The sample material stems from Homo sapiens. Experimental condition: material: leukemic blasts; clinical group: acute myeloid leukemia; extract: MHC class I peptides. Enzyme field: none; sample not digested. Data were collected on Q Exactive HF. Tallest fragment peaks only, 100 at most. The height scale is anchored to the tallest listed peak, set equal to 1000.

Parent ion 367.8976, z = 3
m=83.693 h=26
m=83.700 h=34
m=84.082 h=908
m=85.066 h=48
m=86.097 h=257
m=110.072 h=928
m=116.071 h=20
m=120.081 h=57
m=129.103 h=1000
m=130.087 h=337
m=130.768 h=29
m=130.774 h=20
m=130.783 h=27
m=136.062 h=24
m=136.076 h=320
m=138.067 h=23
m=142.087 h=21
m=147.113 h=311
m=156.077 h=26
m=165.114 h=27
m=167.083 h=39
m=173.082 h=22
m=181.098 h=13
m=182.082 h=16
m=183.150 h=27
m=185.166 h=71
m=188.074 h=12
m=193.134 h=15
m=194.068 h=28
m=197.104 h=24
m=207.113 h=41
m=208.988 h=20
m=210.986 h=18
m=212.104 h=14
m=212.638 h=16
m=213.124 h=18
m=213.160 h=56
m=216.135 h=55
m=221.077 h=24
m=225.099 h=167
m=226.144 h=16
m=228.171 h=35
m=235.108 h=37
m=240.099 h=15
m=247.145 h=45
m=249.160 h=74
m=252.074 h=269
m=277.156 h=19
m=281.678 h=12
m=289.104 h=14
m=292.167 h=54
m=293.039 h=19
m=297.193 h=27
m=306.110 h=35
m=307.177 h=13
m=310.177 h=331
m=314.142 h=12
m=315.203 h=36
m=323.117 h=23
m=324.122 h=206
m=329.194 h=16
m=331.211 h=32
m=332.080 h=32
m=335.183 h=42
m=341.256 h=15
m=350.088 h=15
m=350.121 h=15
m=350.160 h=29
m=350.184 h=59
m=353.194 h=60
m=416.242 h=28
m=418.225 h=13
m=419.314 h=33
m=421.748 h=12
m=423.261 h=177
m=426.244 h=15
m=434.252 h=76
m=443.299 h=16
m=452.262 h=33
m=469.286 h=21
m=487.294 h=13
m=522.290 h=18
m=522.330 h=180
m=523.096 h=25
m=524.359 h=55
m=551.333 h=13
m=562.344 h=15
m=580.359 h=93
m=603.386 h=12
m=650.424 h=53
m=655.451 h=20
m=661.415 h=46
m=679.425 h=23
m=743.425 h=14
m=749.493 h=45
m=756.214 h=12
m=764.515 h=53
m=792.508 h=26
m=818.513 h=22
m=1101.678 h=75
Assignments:
immonium K-NH3: 84.08
immonium L/I: 86.10
immonium H: 110.07
y1-H2O: 129.10
y1-NH3: 130.09
immonium Y: 136.08
y1: 147.11
internal VI-CO: 185.17
a2: 197.10
internal VI: 213.16
internal SK: 216.14
b2: 225.10
internal KV: 228.17
internal IY-CO: 249.16
internal IY: 277.16
b5-H2O^2: 281.68
y2-H2O: 292.17
internal SKV-H2O: 297.19
y2: 310.18
internal SKV: 315.20
b6-H2O^2: 331.21
b3-H2O: 335.18
internal KVI: 341.26
b3: 353.19
y3: 423.26
b4-H2O: 434.25
internal SKVK: 443.30
b4: 452.26
b8-H2O^2: 469.29
y4: 522.33
b5-H2O: 562.34
b5: 580.36
y5: 650.42
b6-H2O: 661.42
b6: 679.43
y6: 749.49
a7: 764.52
b7: 792.51
p: 1101.68
Best candidate: HSKVKVIYK
Certainty: very strong
Precursor error: +0.3 ppm; Explained intensity: 76%; Bond coverage: 7 of 8; Protein match: DNA (cytosine-5)-methyltransferase 1 (DNMT1, P26358); Position in protein: 829-837; Neutral mass: 1100.671 Da